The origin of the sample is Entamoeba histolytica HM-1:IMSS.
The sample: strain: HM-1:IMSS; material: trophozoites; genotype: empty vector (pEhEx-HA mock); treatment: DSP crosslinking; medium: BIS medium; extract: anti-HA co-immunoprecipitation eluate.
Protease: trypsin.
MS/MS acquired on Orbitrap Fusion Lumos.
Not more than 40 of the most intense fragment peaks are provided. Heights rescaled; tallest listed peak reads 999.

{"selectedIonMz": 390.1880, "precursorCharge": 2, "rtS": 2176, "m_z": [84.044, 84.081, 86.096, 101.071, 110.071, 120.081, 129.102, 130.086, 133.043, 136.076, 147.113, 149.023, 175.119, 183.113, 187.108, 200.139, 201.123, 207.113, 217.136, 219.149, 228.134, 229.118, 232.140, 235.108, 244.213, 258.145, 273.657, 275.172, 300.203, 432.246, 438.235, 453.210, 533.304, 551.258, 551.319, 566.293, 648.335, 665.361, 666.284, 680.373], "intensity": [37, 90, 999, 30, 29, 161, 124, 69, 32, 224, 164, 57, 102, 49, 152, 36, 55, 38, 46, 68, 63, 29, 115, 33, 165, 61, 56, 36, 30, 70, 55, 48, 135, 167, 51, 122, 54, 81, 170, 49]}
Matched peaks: 86.096 [imm(L/I)]; 120.081 [imm(F)]; 175.119 [y1]; 201.123 [a2]; 229.118 [b2]; 232.140 [y2]; 258.145 [a3]; 551.258 [y5]; 666.284 [y6]
Leading candidate: IDGFDGR, 95%
Mods: none; Elemental formula: C33H50N10O12; Precursor mass error: +0.6 ppm; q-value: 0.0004; Organism: Entamoeba histolytica; Precursor neutral mass: 778.361 Da; Order taken from the database: G3-D5